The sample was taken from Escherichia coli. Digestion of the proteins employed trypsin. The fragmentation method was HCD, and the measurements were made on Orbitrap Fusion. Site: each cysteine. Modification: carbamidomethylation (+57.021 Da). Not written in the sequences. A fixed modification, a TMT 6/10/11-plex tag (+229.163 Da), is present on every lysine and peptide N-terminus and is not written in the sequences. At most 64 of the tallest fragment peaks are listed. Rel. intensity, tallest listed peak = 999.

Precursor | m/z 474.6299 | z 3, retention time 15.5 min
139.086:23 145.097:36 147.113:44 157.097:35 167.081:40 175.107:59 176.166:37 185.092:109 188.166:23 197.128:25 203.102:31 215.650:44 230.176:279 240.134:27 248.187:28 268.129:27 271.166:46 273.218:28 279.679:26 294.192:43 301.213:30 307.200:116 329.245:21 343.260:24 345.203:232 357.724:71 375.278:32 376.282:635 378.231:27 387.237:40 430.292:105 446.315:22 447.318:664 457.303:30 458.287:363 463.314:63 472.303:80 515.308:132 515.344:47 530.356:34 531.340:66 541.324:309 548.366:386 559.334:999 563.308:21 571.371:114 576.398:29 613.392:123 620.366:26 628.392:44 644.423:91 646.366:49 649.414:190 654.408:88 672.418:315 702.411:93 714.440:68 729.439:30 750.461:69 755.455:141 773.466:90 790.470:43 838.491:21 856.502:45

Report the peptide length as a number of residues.
Number of residues: 9.

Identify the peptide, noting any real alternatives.
DITITTTAK (0.99)

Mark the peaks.
559.334 b3; 447.318 y2; 376.282 y1; 548.366 y3; 458.287 b2; 672.418 b4; 541.324 b3-H2O; 345.203 b1; 649.414 y4; 755.455 b5-H2O; 430.292 a2; 644.423 a4; 773.466 b5; 654.408 b4-H2O; 750.461 y5; 531.340 a3; 856.502 b6-H2O; 215.650 y2-NH3^2+; 530.356 y3-H2O